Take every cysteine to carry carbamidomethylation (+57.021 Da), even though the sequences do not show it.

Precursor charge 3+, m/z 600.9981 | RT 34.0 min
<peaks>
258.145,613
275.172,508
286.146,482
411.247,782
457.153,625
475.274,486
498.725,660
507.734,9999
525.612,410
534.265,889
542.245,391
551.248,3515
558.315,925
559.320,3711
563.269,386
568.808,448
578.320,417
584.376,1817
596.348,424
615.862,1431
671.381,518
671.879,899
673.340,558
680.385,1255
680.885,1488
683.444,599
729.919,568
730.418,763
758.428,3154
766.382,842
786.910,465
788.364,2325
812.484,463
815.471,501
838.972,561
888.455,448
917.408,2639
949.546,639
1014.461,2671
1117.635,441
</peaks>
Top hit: GDLGVELPAHEVPLVQK (high)
Calculated monoisotopic mass: 1799.9781 Da; Precursor error: -3.1 ppm; Share of listed intensity explained: 38%; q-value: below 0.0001; Measured neutral mass: 1799.972 Da; Order not shown by the fragments: G1-L3, P8-A9, P13-V15, Q16-K17
Identified fragments:
258.145	a(3)
275.172	y(2)
475.274	y(8)^2
534.265	int(PAHEV)
559.320	y(10)^2
584.376	y(5)
615.862	y(11)^2
671.381	y(12)-18^2
680.385	y(12)^2
680.885	y(12)^2 13C
683.444	y(6)
729.919	y(13)^2
730.418	y(13)^2 13C
758.428	y(14)^2
812.484	y(7)
949.546	y(8)
1117.635	y(10)

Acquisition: Organism: Flavobacterium sp. F52. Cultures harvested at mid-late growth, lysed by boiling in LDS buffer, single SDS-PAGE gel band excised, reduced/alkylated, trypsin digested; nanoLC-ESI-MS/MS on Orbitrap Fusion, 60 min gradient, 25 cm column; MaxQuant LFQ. Digestion: trypsin. Instrument used: Orbitrap Fusion.